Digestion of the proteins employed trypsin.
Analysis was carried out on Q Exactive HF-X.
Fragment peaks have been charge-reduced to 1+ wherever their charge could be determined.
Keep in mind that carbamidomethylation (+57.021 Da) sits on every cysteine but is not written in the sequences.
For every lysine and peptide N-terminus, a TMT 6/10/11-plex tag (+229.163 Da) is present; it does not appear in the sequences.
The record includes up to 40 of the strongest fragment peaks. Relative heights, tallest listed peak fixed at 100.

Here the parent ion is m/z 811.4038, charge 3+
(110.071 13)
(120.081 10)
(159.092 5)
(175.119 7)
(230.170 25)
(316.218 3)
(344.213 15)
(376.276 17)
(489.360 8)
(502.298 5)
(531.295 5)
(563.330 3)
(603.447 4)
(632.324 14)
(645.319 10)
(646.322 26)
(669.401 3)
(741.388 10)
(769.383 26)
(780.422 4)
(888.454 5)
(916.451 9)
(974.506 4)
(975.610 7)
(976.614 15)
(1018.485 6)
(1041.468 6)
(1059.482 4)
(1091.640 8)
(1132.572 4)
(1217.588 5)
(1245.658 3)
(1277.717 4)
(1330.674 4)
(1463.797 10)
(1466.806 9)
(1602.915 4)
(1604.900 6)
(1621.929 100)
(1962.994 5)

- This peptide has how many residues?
  17 residues.

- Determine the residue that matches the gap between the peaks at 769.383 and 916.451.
  The match is phenylalanine (F): gap 147.068, residue mass 147.068.

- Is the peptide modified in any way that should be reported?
  No reportable modification.

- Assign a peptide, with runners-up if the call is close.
  1) TWDHFWLNEGHTVYLER, 99%

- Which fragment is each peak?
  - imm H, 110.071
- imm F, 120.081
- imm W, 159.092
- y1, 175.119
- cleaved tag, 230.170
- b3, 632.324
- a4, 741.388
- b4, 769.383
- y6, 780.422
- a5, 888.454
- b5, 916.451
- y8, 974.506
- y10, 1217.588
- y11, 1330.674

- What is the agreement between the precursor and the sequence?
  From the calculated m/z, 811.4043, an error of -0.7 ppm follows.